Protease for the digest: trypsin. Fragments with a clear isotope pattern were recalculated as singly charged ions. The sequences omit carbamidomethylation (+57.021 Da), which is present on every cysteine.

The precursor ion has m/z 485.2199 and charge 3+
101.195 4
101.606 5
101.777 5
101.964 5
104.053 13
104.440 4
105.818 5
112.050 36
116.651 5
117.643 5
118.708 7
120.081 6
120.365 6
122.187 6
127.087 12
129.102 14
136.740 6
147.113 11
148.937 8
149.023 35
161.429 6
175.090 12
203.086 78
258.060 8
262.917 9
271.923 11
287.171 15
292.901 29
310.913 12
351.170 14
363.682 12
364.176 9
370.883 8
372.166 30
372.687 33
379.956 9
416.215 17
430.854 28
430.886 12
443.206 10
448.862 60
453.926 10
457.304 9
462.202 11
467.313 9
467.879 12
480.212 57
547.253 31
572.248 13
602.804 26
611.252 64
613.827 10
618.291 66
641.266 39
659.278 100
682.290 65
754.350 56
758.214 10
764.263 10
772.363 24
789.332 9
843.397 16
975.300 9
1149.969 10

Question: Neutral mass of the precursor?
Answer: Mass (neutral) 1452.638 Da, computed as (m/z − 1.00728) × 3.

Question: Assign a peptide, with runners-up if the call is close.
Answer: AYHAESIAMEGM(ox)K
How sure: 0.99

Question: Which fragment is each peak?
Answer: {"Imm-M": 104.053, "y1-H2O": 129.102, "y1": 147.113, "internal AM-CO": 175.090, "internal AM": 203.086, "y3-CH4SO": 287.171, "y3": 351.170, "b3": 372.166, "y4-CH4SO": 416.215, "b4": 443.206, "y4-H2O": 462.202, "y4": 480.212, "y5-CH4SO": 547.253, "b5": 572.248, "y5": 611.252, "y6-CH4SO": 618.291, "b6-H2O": 641.266, "b6": 659.278, "y6": 682.290, "b7-H2O": 754.350, "b7": 772.363, "b8": 843.397}

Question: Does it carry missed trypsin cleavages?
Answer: Count: 0.

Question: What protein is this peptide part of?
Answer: LIM zinc-binding domain-containing protein (A0A913YTC3), residues 36 to 48.